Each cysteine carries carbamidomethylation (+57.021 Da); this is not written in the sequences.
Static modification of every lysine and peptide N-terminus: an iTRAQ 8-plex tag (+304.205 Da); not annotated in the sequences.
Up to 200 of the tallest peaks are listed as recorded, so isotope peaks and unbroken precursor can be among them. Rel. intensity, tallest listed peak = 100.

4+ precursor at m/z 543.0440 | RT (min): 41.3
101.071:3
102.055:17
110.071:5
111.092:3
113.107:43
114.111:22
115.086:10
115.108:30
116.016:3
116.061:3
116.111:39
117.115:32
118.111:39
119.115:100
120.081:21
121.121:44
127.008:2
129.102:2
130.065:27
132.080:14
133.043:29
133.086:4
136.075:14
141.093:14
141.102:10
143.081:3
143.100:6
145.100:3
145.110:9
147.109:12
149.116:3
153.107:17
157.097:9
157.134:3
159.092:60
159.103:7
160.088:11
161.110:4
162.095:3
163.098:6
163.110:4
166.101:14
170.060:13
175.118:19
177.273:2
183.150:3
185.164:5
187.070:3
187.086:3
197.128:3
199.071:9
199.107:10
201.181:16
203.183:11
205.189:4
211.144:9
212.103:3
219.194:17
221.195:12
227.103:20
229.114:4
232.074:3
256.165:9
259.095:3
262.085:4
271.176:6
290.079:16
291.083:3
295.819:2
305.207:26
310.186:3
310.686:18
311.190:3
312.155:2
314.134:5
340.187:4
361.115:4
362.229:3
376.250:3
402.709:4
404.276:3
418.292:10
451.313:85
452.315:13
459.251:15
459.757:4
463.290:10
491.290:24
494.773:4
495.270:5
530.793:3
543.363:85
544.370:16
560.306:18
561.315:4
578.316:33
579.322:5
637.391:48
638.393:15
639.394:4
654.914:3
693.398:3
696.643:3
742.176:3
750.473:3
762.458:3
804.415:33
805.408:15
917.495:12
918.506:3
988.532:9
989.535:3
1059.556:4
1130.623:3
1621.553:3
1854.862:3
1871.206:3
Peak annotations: 451.313 = y1 +K; 637.391 = y2 +W; 750.473 = y3 +L; 491.290 = b1 +W; 578.316 = b2 +S; 804.415 = b4 +PE; 917.495 = b5 +L; 988.532 = b6 +A; 1059.556 = b7 +A; 1130.623 = b8 +A; 310.686 = y2-NH3^2; 560.306 = b2-H2O; 463.290 = a1; 256.165 = LAA internal; 314.134 = SPE internal; 340.187 = PEL internal; 361.115 = ACE internal; 102.055 = immonium E; 133.043 = immonium C(cam); 159.092 = immonium W; 305.207 = intact tag; 113.107 = reporter; 114.111 = reporter; 115.108 = reporter; 116.111 = reporter; 117.115 = reporter; 118.111 = reporter; 119.115 = reporter; 121.121 = reporter; 311.190 = y2-NH3^2 isotope; 452.315 = y1 isotope; 561.315 = b2-H2O isotope; 579.322 = b2 isotope; 638.393 = y2 isotope; 639.394 = y2 2nd isotope; 918.506 = b5 isotope; 989.535 = b6 isotope
Best candidate: WSPELAAACELWK (prob. 0.99)
Elemental formula: C86[13C]14H153N23[15N]2O26S | Intensity explained: 57% | Backbone bonds with an ion: 10 of 12 | Protein: Ribulose bisphosphate carboxylase large chain (cbbL, B0JVL8) | Residues: 447-459 | Precursor neutral mass: 2168.147 Da | Order not shown by the fragments: P3-E4, C9-E10

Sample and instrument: Material from Microcystis aeruginosa was analysed. The sample: strain: FACHB-905; material: cells; medium: BG-11 with varied phosphorus; time: 7 days; mixed conditions: phosphorus 5.4 mg/L (2 replicates), 0.054 mg/L (3 replicates), 0 mg/L (3 replicates); fraction: SCX fraction 10. Digestion of the proteins employed trypsin. Spectra were recorded on Q Exactive HF using HCD fragmentation.